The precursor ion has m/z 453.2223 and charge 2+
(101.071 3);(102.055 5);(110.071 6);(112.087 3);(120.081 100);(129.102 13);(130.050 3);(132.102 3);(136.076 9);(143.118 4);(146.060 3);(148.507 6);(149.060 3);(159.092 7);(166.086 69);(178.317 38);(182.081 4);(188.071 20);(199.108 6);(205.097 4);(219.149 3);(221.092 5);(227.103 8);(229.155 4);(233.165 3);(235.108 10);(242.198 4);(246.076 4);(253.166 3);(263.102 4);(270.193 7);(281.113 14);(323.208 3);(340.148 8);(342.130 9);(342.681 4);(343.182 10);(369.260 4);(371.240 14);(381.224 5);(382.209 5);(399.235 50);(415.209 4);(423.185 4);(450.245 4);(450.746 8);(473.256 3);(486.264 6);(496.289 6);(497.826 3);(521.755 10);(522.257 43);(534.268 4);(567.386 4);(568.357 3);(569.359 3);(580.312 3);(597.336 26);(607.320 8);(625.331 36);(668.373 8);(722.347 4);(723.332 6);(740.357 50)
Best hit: RLEPEDF
Reliability: 0.99
Molecular formula: C40H60N10O14
Calculated monoisotopic mass: 904.4290 Da
Error: +1.1 ppm
Intensity explained: 60%
Backbone bonds with an ion: 5 of 6
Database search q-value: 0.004
Precursor neutral mass: 904.430 Da
Peak assignments: 102.055 -> immonium E | 112.087 -> immonium R-NH3 | 120.081 -> immonium F | 166.086 -> y1 | 199.108 -> int(EP-CO) | 227.103 -> int(EP) | 242.198 -> a2 | 253.166 -> b2-NH3 | 263.102 -> y2-H2O | 270.193 -> b2 | 281.113 -> y2 | 342.130 -> int(PED) | 371.240 -> a3 | 381.224 -> b3-H2O | 382.209 -> b3-NH3 | 399.235 -> b3 | 496.289 -> b4 | 597.336 -> a5 | 607.320 -> b5-H2O | 625.331 -> b5 | 722.347 -> b6-H2O | 723.332 -> b6-NH3 | 740.357 -> b6

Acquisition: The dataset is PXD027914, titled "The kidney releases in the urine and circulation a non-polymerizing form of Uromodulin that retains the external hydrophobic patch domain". The sample analysed here came from Homo sapiens. Conditions of this sample: method: Orbitrap Fusion Lumos, chymotrypsin digest, EThcD. The digesting enzyme was chymotrypsin. MS2 fragmentation method: HCD.